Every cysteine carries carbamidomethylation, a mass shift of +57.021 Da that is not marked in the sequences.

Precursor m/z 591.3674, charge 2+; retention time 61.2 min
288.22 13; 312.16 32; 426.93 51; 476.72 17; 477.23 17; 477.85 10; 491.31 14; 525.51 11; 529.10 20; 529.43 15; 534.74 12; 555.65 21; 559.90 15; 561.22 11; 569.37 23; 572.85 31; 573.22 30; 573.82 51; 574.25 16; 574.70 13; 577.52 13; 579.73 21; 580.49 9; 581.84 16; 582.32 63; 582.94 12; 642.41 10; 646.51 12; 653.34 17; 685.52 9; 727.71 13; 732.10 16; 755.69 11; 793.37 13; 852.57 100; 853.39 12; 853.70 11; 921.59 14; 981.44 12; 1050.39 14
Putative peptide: ISEPLIQILR
Match confidence: 98%
Chemical formula: C54H96N14O15 | Cleavages seen: 7 of 9 | Observed mass: 1180.720 Da
Peak assignments:
* 852.57 = y7
* 582.32 = parent-H2O²⁺
* 426.93 = y7²⁺
* 312.16 = b3-H2O
* 529.10 = y4
* 653.34 = b6
* 491.31 = y8²⁺
* 288.22 = y2
* 981.44 = y8
* 534.74 = y9²⁺
* 853.39 = y7 M+1
* 755.69 = y6
* 642.41 = y5

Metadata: organism=Arabidopsis thaliana. Proteins were proteolysed with trypsin. Instrument and fragmentation method: Orbitrap Fusion, CID. Fragment masses are of low resolution, good to about 0.5 m/z.